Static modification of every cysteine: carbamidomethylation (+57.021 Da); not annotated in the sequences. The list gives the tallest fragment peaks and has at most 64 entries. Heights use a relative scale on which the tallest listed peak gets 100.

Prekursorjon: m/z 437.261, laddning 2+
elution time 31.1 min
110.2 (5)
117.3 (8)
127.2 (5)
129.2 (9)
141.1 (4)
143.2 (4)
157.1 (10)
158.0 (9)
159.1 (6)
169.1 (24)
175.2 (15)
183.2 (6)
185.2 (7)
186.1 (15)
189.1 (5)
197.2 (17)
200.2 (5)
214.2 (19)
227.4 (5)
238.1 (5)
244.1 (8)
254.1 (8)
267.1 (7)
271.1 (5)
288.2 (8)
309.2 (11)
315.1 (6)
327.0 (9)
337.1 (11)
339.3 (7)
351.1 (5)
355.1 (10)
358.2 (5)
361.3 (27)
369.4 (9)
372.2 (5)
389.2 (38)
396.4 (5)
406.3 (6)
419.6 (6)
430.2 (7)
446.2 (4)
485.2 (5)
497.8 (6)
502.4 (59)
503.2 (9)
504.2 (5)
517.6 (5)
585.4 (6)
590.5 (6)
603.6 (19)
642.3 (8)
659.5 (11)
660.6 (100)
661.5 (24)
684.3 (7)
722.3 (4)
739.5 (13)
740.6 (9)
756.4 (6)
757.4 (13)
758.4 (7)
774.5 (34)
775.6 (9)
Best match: VNGTLTLR
P(correct): 99%
Formula: C37H68N12O12; Calculated mass: 872.5080 Da; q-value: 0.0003; Measured neutral mass: 872.507 Da; Residues whose order the peaks leave open: none
Fragment annotation:
- 157.1: y_1-H2O
- 175.2: y_1
- 186.1: a_2
- 197.2: b_2-NH3
- 214.2: b_2
- 254.1: b_3-NH3
- 288.2: y_2
- 372.2: b_4
- 389.2: y_3
- 502.4: y_4
- 503.2: y_4+i
- 585.4: y_5-H2O
- 603.6: y_5
- 660.6: y_6
- 661.5: y_6+i
- 756.4: y_7-H2O
- 774.5: y_7
- 775.6: y_7+i

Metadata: The sample comes from Methylorubrum extorquens PA1. Conditions of this sample: strain: PA1; material: bacterial cells. The digestion used trypsin. Instrument: Orbitrap Fusion; fragmentation: HCD. Fragment m/z values are accurate only to about 0.5.